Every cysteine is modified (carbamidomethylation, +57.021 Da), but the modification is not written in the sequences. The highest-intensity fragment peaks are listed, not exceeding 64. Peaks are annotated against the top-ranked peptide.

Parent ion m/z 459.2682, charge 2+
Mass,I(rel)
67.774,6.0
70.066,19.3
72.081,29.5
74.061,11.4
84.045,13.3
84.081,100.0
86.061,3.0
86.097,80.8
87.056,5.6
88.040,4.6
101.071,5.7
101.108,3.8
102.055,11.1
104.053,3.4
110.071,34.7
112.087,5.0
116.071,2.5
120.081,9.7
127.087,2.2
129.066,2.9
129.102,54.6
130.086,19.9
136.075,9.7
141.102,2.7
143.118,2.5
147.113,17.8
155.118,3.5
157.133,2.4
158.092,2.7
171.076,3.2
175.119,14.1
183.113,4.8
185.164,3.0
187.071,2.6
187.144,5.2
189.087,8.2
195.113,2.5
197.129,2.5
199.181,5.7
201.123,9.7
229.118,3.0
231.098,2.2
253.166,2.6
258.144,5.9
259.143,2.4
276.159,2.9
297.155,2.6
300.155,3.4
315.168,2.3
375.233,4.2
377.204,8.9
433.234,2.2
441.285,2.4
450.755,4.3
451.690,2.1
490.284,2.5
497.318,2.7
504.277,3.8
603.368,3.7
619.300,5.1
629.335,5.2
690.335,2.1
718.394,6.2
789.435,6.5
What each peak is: 147.11 y1 +K, 276.16 y2 +E, 377.20 y3 +T, 490.28 y4 +L, 603.37 y5 +L, 718.39 y6 +D, 789.44 y7 +A, 315.17 b3 +KAD, 129.10 y1-H2O, 130.09 y1-NH3, 258.14 y2-H2O, 183.11 b2-NH3, 297.16 b3-H2O, 101.11 a1, 450.76 p-NH3 2+, 300.16 internal ADL, 74.06 imm T, 84.05 imm E-H2O, 84.08 imm K-NH3, 86.10 imm L/I, 88.04 imm D, 102.06 imm E
Suggested sequence: KADLLTEK
Chance of being right: 99%
Modifications: none; Precursor mass error: -1.2 ppm; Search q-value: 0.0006; Cleavage: one end was not made by the enzyme

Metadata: Protease: trypsin. Which instrument and fragmentation? Q Exactive and HCD.